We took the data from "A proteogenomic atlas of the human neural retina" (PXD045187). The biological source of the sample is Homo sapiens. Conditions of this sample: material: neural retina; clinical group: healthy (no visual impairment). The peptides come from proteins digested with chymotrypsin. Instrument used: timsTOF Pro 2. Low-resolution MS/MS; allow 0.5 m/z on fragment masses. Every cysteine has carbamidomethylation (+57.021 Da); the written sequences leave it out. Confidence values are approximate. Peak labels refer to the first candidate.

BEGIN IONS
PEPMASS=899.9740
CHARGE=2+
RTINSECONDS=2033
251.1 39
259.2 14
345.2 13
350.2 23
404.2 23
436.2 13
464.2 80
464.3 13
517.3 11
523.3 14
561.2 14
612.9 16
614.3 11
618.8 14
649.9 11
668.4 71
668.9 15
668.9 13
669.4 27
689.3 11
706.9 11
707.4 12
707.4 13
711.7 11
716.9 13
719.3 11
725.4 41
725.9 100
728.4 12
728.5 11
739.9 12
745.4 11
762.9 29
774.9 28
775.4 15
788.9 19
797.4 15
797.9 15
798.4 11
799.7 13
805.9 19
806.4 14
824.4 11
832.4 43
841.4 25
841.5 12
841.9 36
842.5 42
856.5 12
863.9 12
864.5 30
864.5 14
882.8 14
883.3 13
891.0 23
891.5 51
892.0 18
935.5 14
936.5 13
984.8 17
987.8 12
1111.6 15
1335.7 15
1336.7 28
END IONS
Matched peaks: 404.2 is y4+ | 517.3 is y5+ +L | 864.5 is y8+ +HPI | 1335.7 is y12+ | 668.4 is y12++ | 725.4 is y13++ +N | 774.9 is y14++ +V | 856.5 is y15++ +Y | 251.1 is b2+ +SY | 350.2 is b3+ +V | 464.2 is b4+ +N | 561.2 is b5+ +P | 689.3 is b6+ +Q | 935.5 is b8+ +FV | 436.2 is a4+ | 891.0 is p-H2O++
Leading candidate: SYVNPQFVHPILQSAV
ID confidence: high, 99%
Molecular formula: C84H127N21O23 | Theoretical neutral mass: 1797.9414 Da | Matched intensity: 33% | Bond coverage: 9 of 15 | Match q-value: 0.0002 | Precursor neutral mass: 1797.933 Da